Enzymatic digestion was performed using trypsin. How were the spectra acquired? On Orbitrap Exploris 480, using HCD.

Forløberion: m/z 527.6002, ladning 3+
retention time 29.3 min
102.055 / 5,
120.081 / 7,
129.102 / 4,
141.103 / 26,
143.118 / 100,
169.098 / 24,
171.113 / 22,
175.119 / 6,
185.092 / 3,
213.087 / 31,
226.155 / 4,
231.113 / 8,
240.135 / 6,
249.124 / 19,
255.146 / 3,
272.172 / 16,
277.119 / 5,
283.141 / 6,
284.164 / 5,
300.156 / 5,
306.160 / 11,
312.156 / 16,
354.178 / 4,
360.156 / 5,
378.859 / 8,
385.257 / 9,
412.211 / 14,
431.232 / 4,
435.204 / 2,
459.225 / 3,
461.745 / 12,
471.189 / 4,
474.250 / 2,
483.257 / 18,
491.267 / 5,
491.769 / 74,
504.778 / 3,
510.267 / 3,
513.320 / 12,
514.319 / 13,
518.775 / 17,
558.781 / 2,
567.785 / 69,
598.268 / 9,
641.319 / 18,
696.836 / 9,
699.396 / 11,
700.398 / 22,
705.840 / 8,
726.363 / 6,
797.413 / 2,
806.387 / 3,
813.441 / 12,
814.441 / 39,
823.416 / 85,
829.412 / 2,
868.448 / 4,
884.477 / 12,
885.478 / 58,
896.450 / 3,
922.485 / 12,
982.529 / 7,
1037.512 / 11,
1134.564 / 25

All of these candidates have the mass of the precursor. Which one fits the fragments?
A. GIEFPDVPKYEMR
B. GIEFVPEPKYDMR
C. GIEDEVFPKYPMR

A, i.e. GIEFPDVPKYEMR. The b and y ions that match come to 16 for A, 8 for B and 6 for C.

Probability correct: 0.99
Fragment ions: 175.119 [y1] | 306.160 [y2] | 435.204 [y3] | 598.268 [y4] | 726.363 [y5] | 823.416 [y6] | 412.211 [y6(2+)] | 922.485 [y7] | 461.745 [y7(2+)] | 1037.512 [y8] | 1134.564 [y9] | 567.785 [y9(2+)] | 641.319 [y10(2+)] | 705.840 [y11(2+)] | 171.113 [b2] | 300.156 [b3] | 806.387 [y6-17] | 558.781 [y9-18(2+)] | 696.836 [y11-18(2+)] | 483.257 [b9-18(2+)] | 143.118 [a2] | 185.092 [int. PD-28] | 213.087 [int. PD] | 226.155 [int. PK] | 249.124 [int. EF-28] | 277.119 [int. EF] | 312.156 [int. PDV] | 360.156 [int. FPD] | 459.225 [int. FPDV] | 102.055 [imm(E)] | 120.081 [imm(F)]